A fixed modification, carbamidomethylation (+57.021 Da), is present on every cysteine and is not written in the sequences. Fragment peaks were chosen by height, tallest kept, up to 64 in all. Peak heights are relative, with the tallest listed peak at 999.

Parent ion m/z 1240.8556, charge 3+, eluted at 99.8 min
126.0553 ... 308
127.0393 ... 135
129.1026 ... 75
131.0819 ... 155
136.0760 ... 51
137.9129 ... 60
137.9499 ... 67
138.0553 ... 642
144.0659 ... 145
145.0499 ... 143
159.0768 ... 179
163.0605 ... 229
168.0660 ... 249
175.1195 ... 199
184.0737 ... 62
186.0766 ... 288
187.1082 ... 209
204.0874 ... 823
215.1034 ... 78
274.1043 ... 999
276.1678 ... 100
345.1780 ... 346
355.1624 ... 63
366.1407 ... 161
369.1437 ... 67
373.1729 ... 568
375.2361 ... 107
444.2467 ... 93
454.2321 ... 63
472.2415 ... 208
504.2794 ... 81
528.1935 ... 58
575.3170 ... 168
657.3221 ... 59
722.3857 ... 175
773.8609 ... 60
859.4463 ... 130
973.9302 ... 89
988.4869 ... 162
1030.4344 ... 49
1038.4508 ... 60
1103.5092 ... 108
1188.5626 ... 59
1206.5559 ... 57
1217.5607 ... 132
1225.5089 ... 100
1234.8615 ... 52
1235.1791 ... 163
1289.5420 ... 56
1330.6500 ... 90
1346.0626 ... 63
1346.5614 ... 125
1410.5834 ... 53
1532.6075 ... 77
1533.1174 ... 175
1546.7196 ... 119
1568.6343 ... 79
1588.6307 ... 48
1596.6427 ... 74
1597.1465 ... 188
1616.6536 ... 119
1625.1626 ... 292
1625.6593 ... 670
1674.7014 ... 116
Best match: SADVVGGADEENQDEEEGNNDSELNDEHFAEVTR
Probability correct: 99%
PTMs: none; Calculated monoisotopic mass: 3719.5215 Da; Explained intensity: 63%; Backbone bonds with an ion: 22 of 33
Fragment ions:
| m/z | ion |
|---|---|
| 175.1195 | y1 |
| 276.1678 | y2 |
| 375.2361 | y3 |
| 504.2794 | y4 |
| 575.3170 | y5 |
| 722.3857 | y6 |
| 859.4463 | y7 |
| 988.4869 | y8 |
| 1103.5092 | y9 |
| 1217.5607 | y10 |
| 1330.6500 | y11 |
| 1546.7196 | y13 |
| 773.8609 | y13^2 |
| 973.9302 | y17^2 |
| 1038.4508 | y18^2 |
| 1346.0626 | y23^2 |
| 1410.5834 | y24^2 |
| 1532.6075 | y26^2 |
| 1596.6427 | y28^2 |
| 1625.1626 | y29^2 |
| 1674.7014 | y30^2 |
| 159.0768 | b2 |
| 274.1043 | b3 |
| 373.1729 | b4 |
| 472.2415 | b5 |
| 657.3221 | b8 |
| 1030.4344 | b11 |
| 1616.6536 | y29-17^2 |
| 355.1624 | b4-18 |
| 454.2321 | b5-18 |
| 131.0819 | a2 |
| 345.1780 | a4 |
| 444.2467 | a5 |
| 1235.1791 | p-17^3 |
| 187.1082 | int DV-28 |
| 215.1034 | int DV |
| 1346.5614 | y23^2 M+1 |
| 1533.1174 | y26^2 M+1 |
| 1597.1465 | y28^2 M+1 |
| 1625.6593 | y29^2 M+1 |

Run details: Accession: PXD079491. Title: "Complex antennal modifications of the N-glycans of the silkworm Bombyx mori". The sample under study is from Bombyx mori. Recorded for this sample: extract: HILIC glycopeptide enrichment, trypsin in-solution digest. The proteins had been digested by trypsin. Peptides were fragmented with HCD and the spectra were recorded on Q Exactive HF.